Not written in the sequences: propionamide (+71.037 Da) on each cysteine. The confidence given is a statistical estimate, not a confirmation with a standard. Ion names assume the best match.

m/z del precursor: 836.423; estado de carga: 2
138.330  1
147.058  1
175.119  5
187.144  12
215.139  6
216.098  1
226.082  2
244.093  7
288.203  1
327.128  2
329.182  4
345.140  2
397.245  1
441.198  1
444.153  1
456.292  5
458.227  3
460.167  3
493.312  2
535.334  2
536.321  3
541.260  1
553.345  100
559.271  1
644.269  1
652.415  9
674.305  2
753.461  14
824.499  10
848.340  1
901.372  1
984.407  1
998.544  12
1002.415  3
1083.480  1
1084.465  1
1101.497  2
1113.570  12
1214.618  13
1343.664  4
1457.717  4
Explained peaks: 175.119 [y1 +R], 288.203 [y2 +I], 456.292 [y4 +PA], 553.345 [y5 +P], 652.415 [y6 +V], 753.461 [y7 +T], 824.499 [y8 +A], 998.544 [y9 +C], 1113.570 [y10 +D], 1214.618 [y11 +T], 1343.664 [y12 +E], 1457.717 [y13 +N], 215.139 [b2 +TL], 329.182 [b3 +N], 458.227 [b4 +E], 559.271 [b5 +T], 674.305 [b6 +D], 848.340 [b7 +C], 536.321 [y5-NH3], 441.198 [b4-NH3], 541.260 [b5-H2O], 901.372 [b8-H2O], 1002.415 [b9-H2O], 1101.497 [b10-H2O], 187.144 [a2], 216.098 [internal NE-CO], 226.082 [internal NE-H2O], 244.093 [internal NE], 327.128 [internal NET-H2O], 345.140 [internal NET], 460.167 [internal NETD]
Interpretation: TLNETDCATVPPAIR (firm)
Calculated mass: 1670.8298 Da | Backbone bonds with an ion: 12 of 14 | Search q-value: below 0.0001 | Precursor neutral mass: 1670.831 Da

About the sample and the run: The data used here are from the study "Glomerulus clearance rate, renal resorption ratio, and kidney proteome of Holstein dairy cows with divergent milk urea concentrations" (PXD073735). organism=Bos taurus. Experimental condition: strain: German Holstein; material: kidney cortex and medulla; medium: total mixed ration, 15% crude protein. The enzyme used for digestion was trypsin. The mass spectrometer used for acquisition was Q Exactive HF.